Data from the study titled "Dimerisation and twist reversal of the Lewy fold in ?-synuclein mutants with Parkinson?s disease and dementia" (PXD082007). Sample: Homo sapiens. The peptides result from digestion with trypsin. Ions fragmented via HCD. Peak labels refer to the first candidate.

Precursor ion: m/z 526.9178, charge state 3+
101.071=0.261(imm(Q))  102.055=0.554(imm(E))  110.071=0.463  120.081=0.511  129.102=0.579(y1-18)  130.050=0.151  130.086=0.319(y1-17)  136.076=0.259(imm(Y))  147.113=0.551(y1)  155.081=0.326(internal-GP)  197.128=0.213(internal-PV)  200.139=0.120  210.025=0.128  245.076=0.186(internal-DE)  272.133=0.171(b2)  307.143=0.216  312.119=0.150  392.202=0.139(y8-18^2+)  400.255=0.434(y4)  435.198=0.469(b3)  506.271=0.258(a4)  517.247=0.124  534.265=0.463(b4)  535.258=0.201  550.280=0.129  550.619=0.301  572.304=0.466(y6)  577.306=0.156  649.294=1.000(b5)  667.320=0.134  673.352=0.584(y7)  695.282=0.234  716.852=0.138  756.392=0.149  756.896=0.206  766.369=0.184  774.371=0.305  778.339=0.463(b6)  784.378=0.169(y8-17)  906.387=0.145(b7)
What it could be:
1. RDYVDEQTGDGPVK [near certain, 99%]
PTMs: none; Precursor mass error: -0.4 ppm; Intensity explained: 67%; Neutral mass: 1577.732 Da; Order not shown by the fragments: R1-D2, G9-D10, G11-V13